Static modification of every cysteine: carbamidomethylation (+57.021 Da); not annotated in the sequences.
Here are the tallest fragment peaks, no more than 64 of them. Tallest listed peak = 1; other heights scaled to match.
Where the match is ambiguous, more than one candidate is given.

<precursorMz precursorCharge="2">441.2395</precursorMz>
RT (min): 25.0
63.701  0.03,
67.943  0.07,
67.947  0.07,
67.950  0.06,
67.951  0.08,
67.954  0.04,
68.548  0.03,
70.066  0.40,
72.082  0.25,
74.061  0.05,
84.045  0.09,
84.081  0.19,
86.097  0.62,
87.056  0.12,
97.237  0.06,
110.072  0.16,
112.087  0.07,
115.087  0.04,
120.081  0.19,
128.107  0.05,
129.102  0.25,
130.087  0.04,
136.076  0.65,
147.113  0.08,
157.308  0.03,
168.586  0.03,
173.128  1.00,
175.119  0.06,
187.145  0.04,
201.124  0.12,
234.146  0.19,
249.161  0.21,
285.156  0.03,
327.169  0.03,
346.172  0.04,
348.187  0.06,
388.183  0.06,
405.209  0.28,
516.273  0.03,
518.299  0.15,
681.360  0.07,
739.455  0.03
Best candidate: SLYIGNSK
Confidence: 99%
Next best: none close
Molecular formula: C39H64N10O13
Calculated mass: 880.4654 Da
Precursor error: -1.1 ppm
Explained intensity: 64%
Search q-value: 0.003
Measured neutral mass: 880.464 Da
Termini: one end was not made by the enzyme
Residues the ladder does not order: S1-L2
Ions assigned: immonium K-NH3 at 84.081, immonium L/I at 86.097, immonium N at 87.056, y(1)-H2O+ at 129.102, y(1)-NH3+ at 130.087, immonium Y at 136.076, y(1)+ at 147.113, a(2)+ at 173.128, b(2)+ at 201.124, y(2)+ at 234.146, int IGN at 285.156, b(3)-H2O+ at 346.172, y(3)+ at 348.187, y(4)-NH3+ at 388.183, y(4)+ at 405.209, y(5)+ at 518.299, y(6)+ at 681.360

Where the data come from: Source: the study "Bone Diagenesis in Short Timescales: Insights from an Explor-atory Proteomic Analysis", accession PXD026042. Sample origin: Rattus rattus. The proteins had been digested by trypsin. Measurements were performed with Q Exactive HF as the instrument.